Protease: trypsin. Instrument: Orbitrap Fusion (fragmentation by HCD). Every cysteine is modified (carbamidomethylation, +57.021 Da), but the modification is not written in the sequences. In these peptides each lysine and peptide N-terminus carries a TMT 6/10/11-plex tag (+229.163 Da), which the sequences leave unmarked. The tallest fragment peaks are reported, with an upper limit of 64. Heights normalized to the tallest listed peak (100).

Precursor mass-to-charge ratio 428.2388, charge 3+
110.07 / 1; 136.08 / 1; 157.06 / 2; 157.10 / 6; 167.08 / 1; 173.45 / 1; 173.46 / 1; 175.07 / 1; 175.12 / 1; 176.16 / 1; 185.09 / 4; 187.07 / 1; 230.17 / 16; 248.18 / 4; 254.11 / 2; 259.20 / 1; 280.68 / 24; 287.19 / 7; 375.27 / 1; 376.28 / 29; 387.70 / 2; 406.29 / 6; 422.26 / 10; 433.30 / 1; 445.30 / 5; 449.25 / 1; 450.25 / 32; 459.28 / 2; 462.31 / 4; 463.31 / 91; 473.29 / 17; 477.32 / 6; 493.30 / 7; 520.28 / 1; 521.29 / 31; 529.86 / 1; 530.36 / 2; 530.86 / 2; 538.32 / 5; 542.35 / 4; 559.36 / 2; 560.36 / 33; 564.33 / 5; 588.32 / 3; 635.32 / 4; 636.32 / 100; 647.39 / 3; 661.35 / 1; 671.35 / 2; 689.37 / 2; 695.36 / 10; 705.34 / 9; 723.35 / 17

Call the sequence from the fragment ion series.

For precursor m/z 428.2388 and charge 3+: neutral mass 1281.695 Da.

y ladder as read from the C-terminus, with water plus a proton (19.018) as the base:
y1 376.28: +357.26 = K(+229.16)
y2 463.31: +87.03 = S
y3 560.36: +97.05 = P
y4 647.39: +87.03 = S
The gap from the last y ion to the whole peptide (MH+) is 635.31, which corresponds to a gap of unknown composition

With a proton (1.007) as the starting point, the b ladder from the N-terminus reads:
b1 287.19: +286.18 = G with the terminal +229.16
b2 450.25: +163.06 = Y
b3 521.29: +71.04 = A
b4 636.32: +115.03 = D
b5 723.35: +87.03 = S
From the last b ion to the whole peptide (MH+, less water): 541.34 = a gap of unknown composition

Record: peptide GYADSPSK, matched; mass 1281.697 Da, calculated.

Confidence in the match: firm
Assignments:
636.32	b4
463.31	y2
560.36	y3
450.25	b2
521.29	b3
376.28	y1
280.68	y3++
723.35	b5
230.17	tag ion
695.36	a5
422.26	a2
705.34	b5-H2O
287.19	b1
493.30	a3
157.10	SP-CO internal
445.30	y2-H2O
542.35	y3-H2O
185.09	SP internal
647.39	y4
136.08	immonium Y
187.07	AD internal
259.20	a1
167.08	SP-H2O internal